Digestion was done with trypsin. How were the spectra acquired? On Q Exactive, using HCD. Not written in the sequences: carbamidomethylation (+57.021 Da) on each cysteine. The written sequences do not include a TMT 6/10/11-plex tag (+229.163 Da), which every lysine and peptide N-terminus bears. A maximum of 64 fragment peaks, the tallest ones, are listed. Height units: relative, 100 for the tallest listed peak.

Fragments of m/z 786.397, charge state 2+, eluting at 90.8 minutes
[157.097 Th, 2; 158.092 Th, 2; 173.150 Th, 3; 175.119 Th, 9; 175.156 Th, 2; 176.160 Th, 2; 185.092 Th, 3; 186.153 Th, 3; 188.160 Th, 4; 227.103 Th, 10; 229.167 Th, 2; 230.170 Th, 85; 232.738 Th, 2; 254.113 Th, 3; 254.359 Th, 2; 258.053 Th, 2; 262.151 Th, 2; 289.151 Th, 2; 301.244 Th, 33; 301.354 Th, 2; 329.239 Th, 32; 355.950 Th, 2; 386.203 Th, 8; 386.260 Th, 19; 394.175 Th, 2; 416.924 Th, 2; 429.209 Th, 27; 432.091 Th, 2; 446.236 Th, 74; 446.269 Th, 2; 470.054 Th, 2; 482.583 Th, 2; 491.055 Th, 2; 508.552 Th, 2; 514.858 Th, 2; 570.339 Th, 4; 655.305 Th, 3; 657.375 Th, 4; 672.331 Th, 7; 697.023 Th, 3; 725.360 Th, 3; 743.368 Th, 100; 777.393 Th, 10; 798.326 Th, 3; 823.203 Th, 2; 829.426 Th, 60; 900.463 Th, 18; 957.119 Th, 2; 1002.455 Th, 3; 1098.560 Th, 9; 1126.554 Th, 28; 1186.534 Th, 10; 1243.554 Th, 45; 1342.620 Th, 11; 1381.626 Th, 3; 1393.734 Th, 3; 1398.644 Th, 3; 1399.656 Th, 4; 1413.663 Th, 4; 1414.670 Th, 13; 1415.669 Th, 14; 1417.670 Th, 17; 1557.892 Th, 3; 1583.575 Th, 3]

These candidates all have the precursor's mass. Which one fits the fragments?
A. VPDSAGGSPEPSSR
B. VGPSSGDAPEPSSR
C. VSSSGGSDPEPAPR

Final answer: B, VGPSSGDAPEPSSR. The counts of b and y ions that match are 8 for A, 15 for B and 3 for C.

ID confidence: secure, 99%
Fragment ions: 157.097 internal-PS-CO, 158.092 y1-NH3+, 175.119 y1+, 185.092 internal-PS, 227.103 internal-PE, 230.170 whole tag, 262.151 y2+, 301.244 a1+, 329.239 b1+, 386.260 b2+, 429.209 y4-NH3+, 446.236 y4+, 570.339 b4+, 655.305 y6-NH3+, 657.375 b5+, 672.331 y6+, 725.360 y7-H2O+, 743.368 y7+, 777.393 p-H2O++, 829.426 b7+, 900.463 b8+, 1002.455 y10+, 1098.560 a10+, 1126.554 b10+, 1186.534 y12+, 1243.554 y13+